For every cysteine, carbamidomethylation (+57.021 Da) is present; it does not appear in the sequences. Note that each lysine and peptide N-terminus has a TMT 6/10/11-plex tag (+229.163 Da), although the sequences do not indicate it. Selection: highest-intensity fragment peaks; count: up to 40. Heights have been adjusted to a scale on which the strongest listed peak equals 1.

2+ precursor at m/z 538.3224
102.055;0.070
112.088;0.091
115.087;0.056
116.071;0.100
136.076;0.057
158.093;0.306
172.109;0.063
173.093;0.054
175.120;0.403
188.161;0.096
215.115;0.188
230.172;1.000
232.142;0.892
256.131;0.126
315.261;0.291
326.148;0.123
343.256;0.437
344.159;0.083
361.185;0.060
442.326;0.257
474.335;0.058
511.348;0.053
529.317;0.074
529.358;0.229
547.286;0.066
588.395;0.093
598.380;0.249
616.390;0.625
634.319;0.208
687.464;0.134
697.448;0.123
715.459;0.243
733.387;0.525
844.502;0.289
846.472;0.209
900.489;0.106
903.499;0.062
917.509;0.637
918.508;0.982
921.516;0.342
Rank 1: IVSSVEGR
Posterior probability: 99%
Mods: only the fixed ones
Theoretical neutral mass: 1074.6236 Da
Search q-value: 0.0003
Protein's organism: Desulfitobacterium hafniense
Observed mass: 1074.630 Da
Cleavage: one end was not made by the enzyme
Order not fixed by the main ion series: none
Explained peaks: 175.120 y1, 232.142 y2, 361.185 y3, 547.286 y5, 634.319 y6, 733.387 y7, 343.256 b1, 442.326 b2, 529.358 b3, 616.390 b4, 715.459 b5, 844.502 b6, 158.093 y1-17, 215.115 y2-17, 344.159 y3-17, 511.348 b3-18, 598.380 b4-18, 697.448 b5-18, 315.261 a1, 588.395 a4, 687.464 a5, 529.317 precursor-18^2+, 102.055 imm E, 112.088 imm R-17, 230.172 whole tag

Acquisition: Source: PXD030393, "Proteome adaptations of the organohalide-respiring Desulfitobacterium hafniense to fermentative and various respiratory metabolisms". Sample: Desulfitobacterium hafniense DCB-2. Digestion: trypsin. The spectra come from Orbitrap Fusion Lumos, and fragmentation was by HCD.